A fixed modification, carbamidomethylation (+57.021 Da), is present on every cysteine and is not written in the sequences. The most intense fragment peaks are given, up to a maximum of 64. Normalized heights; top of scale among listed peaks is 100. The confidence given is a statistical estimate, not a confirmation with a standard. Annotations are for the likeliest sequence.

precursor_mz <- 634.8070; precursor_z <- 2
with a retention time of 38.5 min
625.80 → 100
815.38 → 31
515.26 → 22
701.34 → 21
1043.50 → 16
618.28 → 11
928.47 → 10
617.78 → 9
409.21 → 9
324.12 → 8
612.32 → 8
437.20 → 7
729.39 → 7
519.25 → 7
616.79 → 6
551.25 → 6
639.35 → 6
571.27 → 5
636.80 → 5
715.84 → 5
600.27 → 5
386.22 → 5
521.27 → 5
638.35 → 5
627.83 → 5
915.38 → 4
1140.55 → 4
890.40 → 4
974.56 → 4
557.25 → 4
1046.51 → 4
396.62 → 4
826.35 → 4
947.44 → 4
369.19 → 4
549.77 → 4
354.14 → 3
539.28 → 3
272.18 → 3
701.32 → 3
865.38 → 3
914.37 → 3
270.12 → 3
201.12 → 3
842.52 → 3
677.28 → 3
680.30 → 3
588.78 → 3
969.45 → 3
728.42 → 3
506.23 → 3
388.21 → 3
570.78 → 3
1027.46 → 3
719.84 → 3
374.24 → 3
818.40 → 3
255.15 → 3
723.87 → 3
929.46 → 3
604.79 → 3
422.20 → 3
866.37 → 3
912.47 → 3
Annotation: 272.18 [y2], 386.22 [y3], 515.26 [y4], 701.34 [y5], 815.38 [y6], 928.47 [y7], 1043.50 [y8], 1140.55 [y9], 570.78 [y9^2], 255.15 [y2-NH3], 369.19 [y3-NH3], 324.12 [b3-NH3], 437.20 [b4-NH3], 551.25 [b5-NH3], 865.38 [b7-H2O], 866.37 [b7-NH3], 625.80 [precursor-H2O^2]
Call: QPDLNWENPR
Conf.: 99%
Calculated mass: 1267.5945 Da | Observed mass: 1267.599 Da

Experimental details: Organism of origin: Adineta vaga. Recorded for this sample: material: whole animal soluble protein extract. The sample was digested using trypsin. The measurements were made on timsTOF Pro.